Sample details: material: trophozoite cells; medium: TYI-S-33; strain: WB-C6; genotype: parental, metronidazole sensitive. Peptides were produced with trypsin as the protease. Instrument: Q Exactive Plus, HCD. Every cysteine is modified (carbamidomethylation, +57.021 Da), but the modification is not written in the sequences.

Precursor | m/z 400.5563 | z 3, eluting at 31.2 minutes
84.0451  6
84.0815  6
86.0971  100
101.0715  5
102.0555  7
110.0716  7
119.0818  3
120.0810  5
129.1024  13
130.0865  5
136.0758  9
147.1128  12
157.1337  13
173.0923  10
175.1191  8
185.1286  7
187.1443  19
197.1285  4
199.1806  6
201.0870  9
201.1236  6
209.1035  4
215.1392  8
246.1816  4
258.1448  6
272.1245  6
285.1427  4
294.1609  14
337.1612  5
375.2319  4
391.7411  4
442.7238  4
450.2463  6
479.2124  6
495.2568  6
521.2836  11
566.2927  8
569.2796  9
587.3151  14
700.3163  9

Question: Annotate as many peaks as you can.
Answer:
| m/z | ion |
|---|---|
| 147.1128 | y1 +K |
| 495.2568 | y4 +GYQ |
| 566.2927 | y5 +A |
| 209.1035 | b2 +AH |
| 337.1612 | b3 +Q |
| 450.2463 | b4 +L |
| 521.2836 | b5 +A |
| 129.1024 | y1-H2O |
| 130.0865 | y1-NH3 |
| 258.1448 | y2-NH3 |
| 157.1337 | int. LA-CO |
| 185.1286 | int. LA |
| 84.0451 | immonium Q-NH3 |
| 84.0815 | immonium K-NH3 |
| 86.0971 | immonium L/I |
| 101.0715 | immonium Q |
| 110.0716 | immonium H |
| 136.0758 | immonium Y |

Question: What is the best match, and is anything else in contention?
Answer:
1. AHQLAIAGYQK	99%

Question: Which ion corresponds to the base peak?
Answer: The peak at m/z 86.0971 is immonium L/I: the immonium ion of leucine or isoleucine.